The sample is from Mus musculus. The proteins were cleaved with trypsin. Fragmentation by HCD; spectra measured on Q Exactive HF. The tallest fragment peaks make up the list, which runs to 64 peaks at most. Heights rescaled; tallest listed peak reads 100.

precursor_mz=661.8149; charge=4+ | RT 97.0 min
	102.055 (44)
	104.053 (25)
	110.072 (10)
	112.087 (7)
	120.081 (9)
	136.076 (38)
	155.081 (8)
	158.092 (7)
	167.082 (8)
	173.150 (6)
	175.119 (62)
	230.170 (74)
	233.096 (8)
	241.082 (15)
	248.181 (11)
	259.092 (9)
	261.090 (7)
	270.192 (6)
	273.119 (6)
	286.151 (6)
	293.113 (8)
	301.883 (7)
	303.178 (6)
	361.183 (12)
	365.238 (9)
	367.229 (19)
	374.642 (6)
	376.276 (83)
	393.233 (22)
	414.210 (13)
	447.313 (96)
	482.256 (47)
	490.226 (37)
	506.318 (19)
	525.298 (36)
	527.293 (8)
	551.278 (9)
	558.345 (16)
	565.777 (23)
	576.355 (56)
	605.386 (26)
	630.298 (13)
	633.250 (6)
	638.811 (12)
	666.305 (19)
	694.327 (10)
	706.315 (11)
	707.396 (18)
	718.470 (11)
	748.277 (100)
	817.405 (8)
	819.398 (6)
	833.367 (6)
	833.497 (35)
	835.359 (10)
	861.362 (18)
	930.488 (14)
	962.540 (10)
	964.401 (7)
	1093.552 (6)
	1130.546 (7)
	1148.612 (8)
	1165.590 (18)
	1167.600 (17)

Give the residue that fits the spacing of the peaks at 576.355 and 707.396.
Observed 131.041, residue mass 131.040, matched to methionine (M).

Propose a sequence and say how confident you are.
[TMT6plex]-HDC[Trioxidation]DLLREQYEEEMEAK[TMT6plex], probability 0.90

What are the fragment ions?
748.277,b(4)+
447.313,y(2)+
376.276,y(1)+
230.170,whole tag
576.355,y(3)+
482.256,b(2)+
102.055,immonium E
136.076,immonium Y
104.053,immonium M
565.777,b(7)++
367.229,b(1)+
707.396,y(4)+
861.362,b(5)+
558.345,y(3)-H2O+
241.082,EE-H2O internal
630.298,b(8)++
414.210,REQ internal
110.072,immonium H
694.327,b(9)++
259.092,EE internal
527.293,LREQ internal
233.096,EM-CO internal
293.113,YE internal
112.087,immonium R-NH3
261.090,EM internal
1130.546,b(7)+
286.151,RE internal
633.250,b(3)+
833.367,a(5)+
270.192,LR internal
374.642,b(4)++

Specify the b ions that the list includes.
b1, b2, b3, b4, b5, b7, b8 and b9.

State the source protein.
Myosin-6 (Myh6, Q02566), residues 1340 to 1356.

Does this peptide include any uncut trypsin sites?
1 skipped, after R7.